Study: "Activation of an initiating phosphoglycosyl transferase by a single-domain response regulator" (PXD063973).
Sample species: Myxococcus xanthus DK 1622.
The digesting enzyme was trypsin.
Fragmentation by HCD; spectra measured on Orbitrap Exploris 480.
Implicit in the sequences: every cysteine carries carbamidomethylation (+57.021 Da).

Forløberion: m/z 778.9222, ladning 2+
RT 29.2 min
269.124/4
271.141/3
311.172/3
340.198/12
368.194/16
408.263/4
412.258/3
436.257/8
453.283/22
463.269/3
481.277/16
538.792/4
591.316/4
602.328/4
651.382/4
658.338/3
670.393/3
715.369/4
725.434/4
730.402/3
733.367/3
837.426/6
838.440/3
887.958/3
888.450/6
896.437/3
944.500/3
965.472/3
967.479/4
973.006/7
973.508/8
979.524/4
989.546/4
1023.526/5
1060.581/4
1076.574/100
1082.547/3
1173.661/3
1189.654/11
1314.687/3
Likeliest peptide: GGGPVLPGTAYVELAR (90%)
Elemental formula: C70H113N19O21
Error: -3.8 ppm
Share of listed intensity explained: 62%
Backbone bonds with an ion: 4 of 15
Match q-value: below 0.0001
Observed mass: 1555.830 Da
Annotation:
- b4, 269.124
- internal GGPV, 311.172
- a5, 340.198
- b5, 368.194
- a6, 453.283
- b6-H2O, 463.269
- b6, 481.277
- y10++, 538.792
- y9, 979.524
- y10, 1076.574
- y11, 1189.654
Looks chimeric with: AQALLAYTPGIPVSR/2 at m/z 778.94, with b3 271.141, y7 725.434, y9 989.546, y10 1060.581, y11 1173.661